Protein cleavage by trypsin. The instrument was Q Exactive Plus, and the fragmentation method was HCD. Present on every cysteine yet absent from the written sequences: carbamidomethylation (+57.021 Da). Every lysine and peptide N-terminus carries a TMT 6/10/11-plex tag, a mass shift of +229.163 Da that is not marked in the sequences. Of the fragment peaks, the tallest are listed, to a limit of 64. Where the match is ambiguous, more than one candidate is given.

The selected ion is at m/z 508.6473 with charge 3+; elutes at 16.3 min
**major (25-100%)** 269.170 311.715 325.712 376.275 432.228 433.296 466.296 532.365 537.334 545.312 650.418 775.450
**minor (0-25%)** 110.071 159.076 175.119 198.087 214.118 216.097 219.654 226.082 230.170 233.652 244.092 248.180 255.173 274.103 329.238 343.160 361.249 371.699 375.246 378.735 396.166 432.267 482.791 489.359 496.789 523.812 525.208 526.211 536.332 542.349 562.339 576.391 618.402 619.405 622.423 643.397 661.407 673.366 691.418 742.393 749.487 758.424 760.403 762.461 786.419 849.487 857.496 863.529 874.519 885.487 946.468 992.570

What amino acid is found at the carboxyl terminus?
Lysine, written K.

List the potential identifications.
VHAIVNEVGK
Confidence in the match: 0.99

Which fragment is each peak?
imm. H 110.07, internal-VN 214.12, internal-NE-CO 216.10, internal-NE-H2O 226.08, whole tag 230.17, b2^2 233.65, internal-NE 244.09, b3^2 269.17, b4^2 325.71, b1 329.24, internal-VNE 343.16, b5^2 375.25, y1 376.28, b6^2 432.27, y2 433.30, b2 466.30, b7^2 496.79, y3 532.37, b3 537.33, a4 622.42, y4-H2O 643.40, b4 650.42, y4 661.41, b5 749.49, y5-NH3 758.42, y5 775.45, y6-NH3 857.50, b6 863.53, y6 874.52, b7 992.57
Likely co-fragmented peptide: SDIQSADSLK/3 at m/z 507.95, with b2 432.23, y2 489.36, b3 545.31, y3 576.39, b4 673.37, y4 691.42, b5 760.40, y6 849.49, b7 946.47